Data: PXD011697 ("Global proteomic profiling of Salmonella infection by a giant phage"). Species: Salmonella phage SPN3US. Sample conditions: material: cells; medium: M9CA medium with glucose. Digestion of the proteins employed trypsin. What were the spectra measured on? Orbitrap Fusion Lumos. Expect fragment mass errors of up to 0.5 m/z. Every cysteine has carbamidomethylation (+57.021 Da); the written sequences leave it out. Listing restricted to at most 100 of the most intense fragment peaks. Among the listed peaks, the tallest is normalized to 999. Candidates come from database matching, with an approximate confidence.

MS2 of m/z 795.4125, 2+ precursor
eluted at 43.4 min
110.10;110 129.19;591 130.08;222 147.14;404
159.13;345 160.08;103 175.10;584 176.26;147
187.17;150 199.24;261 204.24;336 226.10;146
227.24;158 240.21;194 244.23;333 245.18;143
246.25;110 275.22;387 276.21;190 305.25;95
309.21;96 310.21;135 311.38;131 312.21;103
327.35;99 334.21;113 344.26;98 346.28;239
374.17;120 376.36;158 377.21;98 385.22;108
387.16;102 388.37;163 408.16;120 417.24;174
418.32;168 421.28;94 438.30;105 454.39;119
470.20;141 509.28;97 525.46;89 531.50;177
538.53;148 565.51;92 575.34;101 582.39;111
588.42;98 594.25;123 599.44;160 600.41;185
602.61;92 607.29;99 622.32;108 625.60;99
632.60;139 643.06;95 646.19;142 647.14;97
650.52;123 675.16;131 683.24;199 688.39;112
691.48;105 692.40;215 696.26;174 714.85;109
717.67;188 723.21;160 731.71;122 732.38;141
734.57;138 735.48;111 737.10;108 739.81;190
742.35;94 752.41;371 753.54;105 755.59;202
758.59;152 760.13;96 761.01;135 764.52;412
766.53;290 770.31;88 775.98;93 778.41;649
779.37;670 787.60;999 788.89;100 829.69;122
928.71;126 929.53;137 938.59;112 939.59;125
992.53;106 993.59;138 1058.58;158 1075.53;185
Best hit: ILDKEGEQM(ox)LAAAGK
Confidence in the match: 90%
Mods: oxidation on M9
Theoretical neutral mass: 1588.8131 Da
Error: -1.6 ppm
Share of listed intensity explained: 17%
Cleavages seen: 8 of 14
Fragment annotation: 129.19 = y1-H2O; 147.14 = y1; 199.24 = a2; 204.24 = y2; 227.24 = b2; 275.22 = y3; 346.28 = y4; 417.24 = y5; 470.20 = b4; 582.39 = b5-NH3; 599.44 = b5